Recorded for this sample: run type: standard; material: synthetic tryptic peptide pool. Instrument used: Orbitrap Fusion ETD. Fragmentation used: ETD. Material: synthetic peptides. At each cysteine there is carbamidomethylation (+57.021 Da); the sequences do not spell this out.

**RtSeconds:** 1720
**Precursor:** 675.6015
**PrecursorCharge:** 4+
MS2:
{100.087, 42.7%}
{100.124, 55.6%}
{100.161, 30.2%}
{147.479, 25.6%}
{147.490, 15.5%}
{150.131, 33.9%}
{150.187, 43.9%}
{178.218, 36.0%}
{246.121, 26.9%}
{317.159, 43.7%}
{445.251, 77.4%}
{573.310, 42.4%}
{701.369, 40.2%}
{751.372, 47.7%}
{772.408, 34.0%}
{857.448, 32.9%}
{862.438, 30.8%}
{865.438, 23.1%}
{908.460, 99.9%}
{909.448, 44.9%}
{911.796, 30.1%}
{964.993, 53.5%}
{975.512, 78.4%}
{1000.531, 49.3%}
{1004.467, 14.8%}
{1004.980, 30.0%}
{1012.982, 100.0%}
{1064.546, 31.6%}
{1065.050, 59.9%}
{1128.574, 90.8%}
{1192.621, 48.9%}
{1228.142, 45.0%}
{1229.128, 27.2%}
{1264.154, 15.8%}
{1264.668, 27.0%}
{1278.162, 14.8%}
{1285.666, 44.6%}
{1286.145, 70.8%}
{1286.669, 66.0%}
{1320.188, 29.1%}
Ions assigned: 246.121 is z(2), 317.159 is z(3), 445.251 is z(4), 573.310 is z(5), 701.369 is z(6), 772.408 is z(7), 862.438 is z(15)(2+), 975.512 is z(17)(2+), 751.372 is c(7), 908.460 is c(16)(2+), 964.993 is c(17)(2+), 1000.531 is c(18)(2+), 1064.546 is c(19)(2+), 1128.574 is c(20)(2+), 1192.621 is c(21)(2+), 1228.142 is c(22)(2+), 1285.666 is c(23)(2+), 857.448 is c(23)(3+), 1065.050 is c(19)(2+) 13C
Sequence: ETPPTAHLILPEQHM(ox)SLAQQKADK - 90%
Modifications: oxidation on M15
Matched intensity: 56%
Bond coverage: 10 of 23
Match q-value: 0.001
Observed mass: 2698.377 Da
Order not shown by the fragments: E1-H7, L10-S16